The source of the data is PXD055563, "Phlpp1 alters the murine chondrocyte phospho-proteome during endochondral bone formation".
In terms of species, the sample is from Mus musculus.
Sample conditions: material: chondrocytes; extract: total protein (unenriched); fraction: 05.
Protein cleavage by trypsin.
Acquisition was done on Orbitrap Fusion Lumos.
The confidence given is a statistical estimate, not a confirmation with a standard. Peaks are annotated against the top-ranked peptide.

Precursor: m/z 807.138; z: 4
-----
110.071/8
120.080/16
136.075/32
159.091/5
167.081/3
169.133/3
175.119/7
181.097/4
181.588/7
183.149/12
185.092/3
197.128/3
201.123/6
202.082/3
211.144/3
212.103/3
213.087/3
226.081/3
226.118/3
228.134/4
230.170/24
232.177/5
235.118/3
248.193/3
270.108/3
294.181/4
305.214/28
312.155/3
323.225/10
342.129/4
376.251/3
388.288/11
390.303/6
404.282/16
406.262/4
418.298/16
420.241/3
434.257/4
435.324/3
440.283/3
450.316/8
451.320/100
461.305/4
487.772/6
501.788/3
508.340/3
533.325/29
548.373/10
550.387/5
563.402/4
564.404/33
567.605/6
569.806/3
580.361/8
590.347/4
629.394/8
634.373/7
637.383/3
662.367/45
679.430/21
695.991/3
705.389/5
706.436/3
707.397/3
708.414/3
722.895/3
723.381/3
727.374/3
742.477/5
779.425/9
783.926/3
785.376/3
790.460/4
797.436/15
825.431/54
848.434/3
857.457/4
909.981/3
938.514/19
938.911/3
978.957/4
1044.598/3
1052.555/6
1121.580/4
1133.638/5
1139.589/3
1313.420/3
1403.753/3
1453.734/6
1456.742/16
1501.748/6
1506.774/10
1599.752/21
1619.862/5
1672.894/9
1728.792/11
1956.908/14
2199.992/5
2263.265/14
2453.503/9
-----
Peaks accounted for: 451.320 (y1+ +K[TMTpro]), 564.404 (y2+ +I), 679.430 (y3+ +D), 938.911 (y13++), 418.298 (b1+ +[TMTpro]-L), 533.325 (b2+ +D), 662.367 (b3+ +E), 825.431 (b4+ +Y), 938.514 (b5+ +L), 1052.555 (b6+ +N), 1139.589 (b7+ +S), 1599.752 (b11+), 1728.792 (b12+ +E), 1956.908 (b14+ +ID), 2199.992 (b16+ +EN), 790.460 (y4-H2O+), 1121.580 (b7-H2O+), 390.303 (a1+), 634.373 (a3+), 797.436 (a4+), 167.081 (internal SP-H2O), 183.149 (internal PL-CO), 185.092 (internal SP), 202.082 (internal NS), 211.144 (internal PL), 228.134 (internal LN), 136.075 (Y immonium), 305.214 (whole tag)
Proposed peptides:
* [TMTpro]-LDEYLNSPLPDEIDENSMEDIK[TMTpro] and a calcium ion in place of two protons (+37.947 Da), position not fixed by the fragments (0.90)
Protein match: Chloride intracellular channel protein 4 (Clic4, Q9QYB1)
Species: Mus musculus
Neutral mass: 3224.523 Da